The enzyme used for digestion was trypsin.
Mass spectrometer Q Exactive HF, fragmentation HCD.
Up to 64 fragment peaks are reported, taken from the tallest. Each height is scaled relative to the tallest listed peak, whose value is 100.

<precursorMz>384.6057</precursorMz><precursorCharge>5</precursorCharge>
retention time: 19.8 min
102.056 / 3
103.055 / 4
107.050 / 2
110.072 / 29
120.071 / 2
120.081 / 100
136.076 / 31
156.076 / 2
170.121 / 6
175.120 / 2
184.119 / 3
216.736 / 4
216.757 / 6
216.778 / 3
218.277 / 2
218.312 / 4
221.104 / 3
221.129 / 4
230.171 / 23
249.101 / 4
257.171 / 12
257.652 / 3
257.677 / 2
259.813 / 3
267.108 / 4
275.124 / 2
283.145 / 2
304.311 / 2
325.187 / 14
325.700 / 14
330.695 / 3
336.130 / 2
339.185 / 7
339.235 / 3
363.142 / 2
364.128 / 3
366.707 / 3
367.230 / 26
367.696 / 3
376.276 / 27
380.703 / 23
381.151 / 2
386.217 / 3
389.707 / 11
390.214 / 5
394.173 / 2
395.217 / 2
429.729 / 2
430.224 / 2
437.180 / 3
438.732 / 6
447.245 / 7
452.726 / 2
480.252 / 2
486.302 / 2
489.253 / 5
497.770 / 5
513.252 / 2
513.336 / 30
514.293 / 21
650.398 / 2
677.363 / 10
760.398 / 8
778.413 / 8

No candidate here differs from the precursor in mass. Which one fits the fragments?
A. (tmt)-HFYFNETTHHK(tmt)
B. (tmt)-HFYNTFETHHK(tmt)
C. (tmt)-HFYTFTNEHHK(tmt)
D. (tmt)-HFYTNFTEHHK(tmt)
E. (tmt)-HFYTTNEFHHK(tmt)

C, that is, (tmt)-HFYTFTNEHHK(tmt).

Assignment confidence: almost certain
Ion assignments: immonium F = 120.08 | immonium Y = 136.08 | y_2 = 513.34 | immonium H = 110.07 | y_1 = 376.28 | b_1 = 367.23 | whole tag = 230.17 | b_4-H2O^2+ = 380.70 | b_2 = 514.29 | y_3^2+ = 325.70 | y_2^2+ = 257.17 | b_4^2+ = 389.71 | b_3 = 677.36 | b_4-H2O = 760.40 | b_4 = 778.41 | b_3^2+ = 339.19 | y_5^2+ = 447.25 | y_5-NH3^2+ = 438.73 | y_6^2+ = 497.77 | y_6-NH3^2+ = 489.25 | int(EH-H2O) = 249.10 | int(EH) = 267.11 | b_2^2+ = 257.65 | a_1 = 339.24 | b_1^2+ = 184.12 | immonium E = 102.06 | int(NEH) = 381.15 | y_3 = 650.40 | int(NEH-H2O) = 363.14 | a_2 = 486.30 | int(HH) = 275.12